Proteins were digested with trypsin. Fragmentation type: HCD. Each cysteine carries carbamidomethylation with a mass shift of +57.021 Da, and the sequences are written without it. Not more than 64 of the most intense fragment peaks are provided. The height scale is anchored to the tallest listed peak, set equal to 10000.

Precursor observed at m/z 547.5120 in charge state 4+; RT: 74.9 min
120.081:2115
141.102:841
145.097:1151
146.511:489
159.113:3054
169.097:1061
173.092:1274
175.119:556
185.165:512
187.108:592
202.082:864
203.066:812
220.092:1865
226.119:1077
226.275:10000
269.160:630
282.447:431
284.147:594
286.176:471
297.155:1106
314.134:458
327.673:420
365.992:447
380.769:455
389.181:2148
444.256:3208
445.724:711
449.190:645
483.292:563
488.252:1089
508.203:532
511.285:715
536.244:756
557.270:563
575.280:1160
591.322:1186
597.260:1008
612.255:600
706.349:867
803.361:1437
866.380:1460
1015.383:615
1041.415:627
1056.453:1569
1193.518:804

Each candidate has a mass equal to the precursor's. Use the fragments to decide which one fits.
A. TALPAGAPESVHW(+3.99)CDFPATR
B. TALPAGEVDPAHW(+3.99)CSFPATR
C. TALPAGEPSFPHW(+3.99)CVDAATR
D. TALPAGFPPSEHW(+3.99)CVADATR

Answer: A, TALPAGAPESVHW(+3.99)CDFPATR. Per candidate, the matched b and y ions number 12 for A, 7 for B, 4 for C and 4 for D.

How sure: 90%
Ions assigned: y1 +R 175.119; y4 +PAT 444.256; y5 +F 591.322; y6 +D 706.349; y7 +C 866.380; y8 +W(+3.99) 1056.453; y9 +H 1193.518; y9 2+ 597.260; y13 2+ 803.361; b2 +TA 173.092; b3 +L 286.176; b6 +PAG 511.285; a2 145.097; a6 483.292; int. PAG 226.119; int. PAGA 297.155; int. PES 314.134; F immonium 120.081